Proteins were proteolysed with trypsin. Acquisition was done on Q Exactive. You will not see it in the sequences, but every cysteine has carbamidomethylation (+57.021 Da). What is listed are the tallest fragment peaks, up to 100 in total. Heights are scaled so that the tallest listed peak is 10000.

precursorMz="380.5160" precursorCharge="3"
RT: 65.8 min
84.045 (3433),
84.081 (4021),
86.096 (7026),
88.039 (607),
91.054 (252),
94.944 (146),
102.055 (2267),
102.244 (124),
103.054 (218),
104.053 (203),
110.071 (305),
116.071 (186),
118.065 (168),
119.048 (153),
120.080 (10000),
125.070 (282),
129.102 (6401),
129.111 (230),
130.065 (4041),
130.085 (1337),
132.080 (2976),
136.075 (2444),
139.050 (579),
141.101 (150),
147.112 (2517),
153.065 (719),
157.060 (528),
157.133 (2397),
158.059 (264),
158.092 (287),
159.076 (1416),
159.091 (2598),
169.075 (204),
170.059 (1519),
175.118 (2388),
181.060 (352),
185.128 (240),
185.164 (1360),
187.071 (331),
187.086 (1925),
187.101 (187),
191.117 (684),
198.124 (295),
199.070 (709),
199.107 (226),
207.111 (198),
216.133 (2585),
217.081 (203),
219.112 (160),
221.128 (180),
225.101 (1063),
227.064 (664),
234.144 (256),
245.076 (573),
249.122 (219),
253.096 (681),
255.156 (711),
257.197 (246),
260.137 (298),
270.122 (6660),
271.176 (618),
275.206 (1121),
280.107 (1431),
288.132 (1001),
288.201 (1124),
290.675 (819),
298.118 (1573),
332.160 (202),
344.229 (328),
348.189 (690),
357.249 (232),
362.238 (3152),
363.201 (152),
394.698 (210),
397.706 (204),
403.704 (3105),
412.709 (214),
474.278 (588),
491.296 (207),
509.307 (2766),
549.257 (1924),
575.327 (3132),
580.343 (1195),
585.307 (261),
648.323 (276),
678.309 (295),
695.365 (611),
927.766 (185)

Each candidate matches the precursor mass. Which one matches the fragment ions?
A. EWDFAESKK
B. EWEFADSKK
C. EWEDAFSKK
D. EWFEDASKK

C
Matched fragment ions of the b and y series: 4 for A, 6 for B, 10 for C and 4 for D.

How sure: 0.99
Assignments:
147.11 → y1
275.21 → y2
362.24 → y3
509.31 → y4
255.16 → y4^2
580.34 → y5
290.68 → y5^2
695.37 → y6
348.19 → y6^2
412.71 → y7^2
129.10 → y1-H2O
130.09 → y1-NH3
257.20 → y2-H2O
344.23 → y3-H2O
491.30 → y4-H2O
403.70 → y7-H2O^2
298.12 → b2-H2O
102.06 → a1
288.13 → a2
363.20 → internal-FSK
84.05 → Imm-E-H2O
84.08 → Imm-K-NH3
88.04 → Imm-D
120.08 → Imm-F
159.09 → Imm-W